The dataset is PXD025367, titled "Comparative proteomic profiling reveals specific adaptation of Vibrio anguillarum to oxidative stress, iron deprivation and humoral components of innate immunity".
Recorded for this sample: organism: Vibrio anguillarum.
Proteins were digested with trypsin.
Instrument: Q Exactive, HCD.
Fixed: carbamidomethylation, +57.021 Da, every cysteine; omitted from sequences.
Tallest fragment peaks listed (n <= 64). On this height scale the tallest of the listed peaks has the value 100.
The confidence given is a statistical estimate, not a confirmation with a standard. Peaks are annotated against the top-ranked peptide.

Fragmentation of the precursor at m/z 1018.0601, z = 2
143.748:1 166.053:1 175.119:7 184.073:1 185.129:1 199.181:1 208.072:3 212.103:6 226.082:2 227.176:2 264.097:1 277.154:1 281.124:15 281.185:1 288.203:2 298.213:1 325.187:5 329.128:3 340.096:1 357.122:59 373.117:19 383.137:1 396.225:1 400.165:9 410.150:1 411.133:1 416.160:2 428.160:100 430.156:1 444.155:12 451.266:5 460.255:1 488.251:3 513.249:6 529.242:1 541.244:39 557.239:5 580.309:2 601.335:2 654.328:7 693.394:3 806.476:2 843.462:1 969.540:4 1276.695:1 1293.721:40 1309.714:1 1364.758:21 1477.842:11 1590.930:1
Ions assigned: 175.119 -> y1 +R, 288.203 -> y2 +L, 451.266 -> y3 +Y, 580.309 -> y4 +E, 693.394 -> y5 +L, 806.476 -> y6 +I, 969.540 -> y7 +Y, 1293.721 -> y10 +PNI, 1364.758 -> y11 +A, 1477.842 -> y12 +L, 1590.930 -> y13 +L, 1276.695 -> y10-NH3, 226.082 -> b2-NH3, 357.122 -> b3-NH3, 428.160 -> b4-NH3, 541.244 -> b5-NH3, 654.328 -> b6-NH3, 185.129 -> internal AL, 199.181 -> internal LL-CO, 212.103 -> internal PN, 227.176 -> internal LL, 277.154 -> internal IY, 298.213 -> internal ALL, 325.187 -> internal PNI, 396.225 -> internal LAPN, 488.251 -> internal PNIY, 601.335 -> internal PNIYI
Ranked matches:
1. QNMALLAPNIYILEYLR	0.99
Modified residues: none
Error: +4.1 ppm
Matched intensity: 78%
Bonds covered: 11 of 16
Residues whose order the peaks leave open: Q1-A4, P8-I10